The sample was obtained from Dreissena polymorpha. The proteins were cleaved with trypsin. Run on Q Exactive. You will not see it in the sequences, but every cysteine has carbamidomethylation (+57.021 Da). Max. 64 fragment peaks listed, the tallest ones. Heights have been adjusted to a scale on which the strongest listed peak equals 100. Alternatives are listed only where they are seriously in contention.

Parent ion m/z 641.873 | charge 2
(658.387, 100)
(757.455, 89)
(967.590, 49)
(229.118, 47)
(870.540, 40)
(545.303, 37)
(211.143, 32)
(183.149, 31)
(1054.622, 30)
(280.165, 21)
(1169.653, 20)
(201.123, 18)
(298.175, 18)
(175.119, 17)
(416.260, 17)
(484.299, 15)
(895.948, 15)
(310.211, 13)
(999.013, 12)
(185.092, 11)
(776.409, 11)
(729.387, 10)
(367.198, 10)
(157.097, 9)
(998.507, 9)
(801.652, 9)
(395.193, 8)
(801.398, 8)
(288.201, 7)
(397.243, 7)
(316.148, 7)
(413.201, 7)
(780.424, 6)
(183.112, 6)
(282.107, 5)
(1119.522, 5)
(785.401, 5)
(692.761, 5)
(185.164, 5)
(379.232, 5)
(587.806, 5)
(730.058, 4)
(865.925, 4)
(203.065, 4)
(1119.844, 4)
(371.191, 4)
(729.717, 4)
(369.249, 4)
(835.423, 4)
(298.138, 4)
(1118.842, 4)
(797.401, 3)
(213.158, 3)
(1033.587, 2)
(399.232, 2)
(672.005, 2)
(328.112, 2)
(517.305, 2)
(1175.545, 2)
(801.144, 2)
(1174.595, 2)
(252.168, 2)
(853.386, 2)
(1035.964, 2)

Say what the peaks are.
* 175.119 = y1
* 288.201 = y2
* 416.260 = y3
* 545.303 = y4
* 658.387 = y5
* 757.455 = y6
* 379.232 = y6++
* 870.540 = y7
* 967.590 = y8
* 484.299 = y8++
* 1054.622 = y9
* 1169.653 = y10
* 229.118 = b2
* 316.148 = b3
* 413.201 = b4
* 399.232 = y3-NH3
* 298.138 = b3-H2O
* 395.193 = b4-H2O
* 201.123 = a2
* 157.097 = SP-CO internal
* 183.149 = PL-CO internal
* 185.092 = SP internal
* 185.164 = LV-CO internal
* 203.065 = DS internal
* 211.143 = PL internal
* 213.158 = LV internal
* 280.165 = SPL-H2O internal
* 298.175 = SPL internal
* 310.211 = PLV internal
* 371.191 = LEQ internal
* 397.243 = SPLV internal

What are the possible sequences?
#1 IDSPLVLEQLR (prob. 0.99)